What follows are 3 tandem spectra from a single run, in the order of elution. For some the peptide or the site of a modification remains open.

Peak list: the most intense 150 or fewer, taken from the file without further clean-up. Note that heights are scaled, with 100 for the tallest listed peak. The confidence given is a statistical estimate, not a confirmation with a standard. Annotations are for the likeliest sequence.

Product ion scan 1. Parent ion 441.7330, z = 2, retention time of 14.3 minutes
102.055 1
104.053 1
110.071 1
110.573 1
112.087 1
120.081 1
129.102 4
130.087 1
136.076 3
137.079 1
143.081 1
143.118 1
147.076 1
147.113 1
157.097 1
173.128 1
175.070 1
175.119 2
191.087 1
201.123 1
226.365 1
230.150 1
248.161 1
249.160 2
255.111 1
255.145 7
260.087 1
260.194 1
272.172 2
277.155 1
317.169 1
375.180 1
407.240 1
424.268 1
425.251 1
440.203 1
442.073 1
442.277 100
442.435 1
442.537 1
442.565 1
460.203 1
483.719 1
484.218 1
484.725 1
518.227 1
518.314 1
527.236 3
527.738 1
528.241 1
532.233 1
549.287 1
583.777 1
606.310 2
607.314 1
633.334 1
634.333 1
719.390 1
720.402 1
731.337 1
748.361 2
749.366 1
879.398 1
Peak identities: y1 +K 147.11, y2 +T 248.16, y5 +SDV 549.29, y6 +G 606.31, y7 +L 719.39, b2 +YL 277.16, y1-H2O 129.10, y1-NH3 130.09, y2-H2O 230.15, b5-H2O 518.23, a2 249.16, internal GSD 260.09, imm. Y 136.08, imm. Y iso1 137.08, y6 iso1 607.31
Candidates:
1. YLGSDVTK: 0.90
Mods: none; Backbone bonds with an ion: 5 of 7; Organism: Cellulophaga lytica

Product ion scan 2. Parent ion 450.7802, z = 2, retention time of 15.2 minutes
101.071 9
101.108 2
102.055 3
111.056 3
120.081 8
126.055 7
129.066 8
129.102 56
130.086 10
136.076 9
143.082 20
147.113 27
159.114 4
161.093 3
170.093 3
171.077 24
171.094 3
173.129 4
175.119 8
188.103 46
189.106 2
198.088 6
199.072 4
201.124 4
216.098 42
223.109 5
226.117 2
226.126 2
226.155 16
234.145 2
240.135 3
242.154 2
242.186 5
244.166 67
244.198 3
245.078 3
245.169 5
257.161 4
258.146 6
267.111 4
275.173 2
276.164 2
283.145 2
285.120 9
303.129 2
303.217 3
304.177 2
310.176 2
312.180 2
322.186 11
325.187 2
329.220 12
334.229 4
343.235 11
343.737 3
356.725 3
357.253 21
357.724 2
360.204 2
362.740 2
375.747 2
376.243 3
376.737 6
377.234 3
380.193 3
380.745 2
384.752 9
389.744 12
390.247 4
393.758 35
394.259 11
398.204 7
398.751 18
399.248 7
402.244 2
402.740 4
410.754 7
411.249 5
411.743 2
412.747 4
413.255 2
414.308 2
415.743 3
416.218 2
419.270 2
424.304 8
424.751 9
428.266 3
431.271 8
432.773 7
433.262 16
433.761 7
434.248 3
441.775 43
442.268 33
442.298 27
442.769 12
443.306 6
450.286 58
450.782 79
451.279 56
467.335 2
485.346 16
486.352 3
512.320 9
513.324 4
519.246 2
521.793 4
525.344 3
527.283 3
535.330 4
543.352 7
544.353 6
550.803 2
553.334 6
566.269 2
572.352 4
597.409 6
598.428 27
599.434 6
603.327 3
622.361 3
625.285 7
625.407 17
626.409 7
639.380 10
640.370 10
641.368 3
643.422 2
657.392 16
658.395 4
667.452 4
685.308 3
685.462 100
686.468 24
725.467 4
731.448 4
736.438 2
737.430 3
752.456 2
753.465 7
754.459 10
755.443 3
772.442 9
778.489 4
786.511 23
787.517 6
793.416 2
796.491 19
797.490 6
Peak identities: no assignments
Candidates: none found

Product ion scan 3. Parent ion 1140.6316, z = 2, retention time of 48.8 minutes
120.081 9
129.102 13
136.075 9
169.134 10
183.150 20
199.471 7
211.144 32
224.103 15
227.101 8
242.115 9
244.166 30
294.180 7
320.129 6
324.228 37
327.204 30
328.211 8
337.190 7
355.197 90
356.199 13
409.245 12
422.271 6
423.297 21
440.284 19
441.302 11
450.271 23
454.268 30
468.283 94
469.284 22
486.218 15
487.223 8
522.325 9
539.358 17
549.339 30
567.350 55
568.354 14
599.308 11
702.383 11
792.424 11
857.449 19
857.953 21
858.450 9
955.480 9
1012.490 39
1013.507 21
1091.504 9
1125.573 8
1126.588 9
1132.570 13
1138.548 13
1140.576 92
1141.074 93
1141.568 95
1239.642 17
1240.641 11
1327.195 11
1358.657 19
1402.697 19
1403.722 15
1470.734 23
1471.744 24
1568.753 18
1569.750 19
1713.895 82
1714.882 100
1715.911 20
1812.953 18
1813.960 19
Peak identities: y2 +PK 244.17, y7 792.42, y8 +Y 955.48, y10 +IG 1125.57, y11 +N 1239.64, y12 +Y 1402.70, y15 +PTL 1713.90, y15(2+) 857.45, y16 +V 1812.95, b3 +GSP 242.12, b4 +L 355.20, b5 +I 468.28, b6 +V 567.35, y1-H2O 129.10, y4-NH3 454.27, b3-H2O 224.10, b4-H2O 337.19, b5-H2O 450.27, b6-H2O 549.34, a4 327.20, a5 440.28, a6 539.36, internal PL-CO 183.15, internal PL 211.14, internal PLI 324.23, internal PLIV 423.30, internal PTLYNI 702.38, imm. F 120.08, imm. Y 136.08, a4 iso1 328.21, b4 iso1 356.20, b5 iso1 469.28, b6 iso1 568.35, y15(2+) iso1 857.95, y15(2+) iso2 858.45, y11 iso1 1240.64, y16 iso1 1813.96
Candidates:
1. GSPLIVPTLYNIGYSSFNIPK: 0.90
Mods: none; Backbone bonds with an ion: 10 of 20

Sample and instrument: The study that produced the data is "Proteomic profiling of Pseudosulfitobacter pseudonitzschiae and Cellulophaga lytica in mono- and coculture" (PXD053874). The study covers Cellulophaga lytica and Pseudosulfitobacter pseudonitzschiae. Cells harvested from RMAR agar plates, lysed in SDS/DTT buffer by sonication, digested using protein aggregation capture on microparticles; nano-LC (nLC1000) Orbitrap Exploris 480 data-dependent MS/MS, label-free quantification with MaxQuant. Peptides were produced with trypsin as the protease. Instrument: Orbitrap Exploris 480; fragmentation: HCD.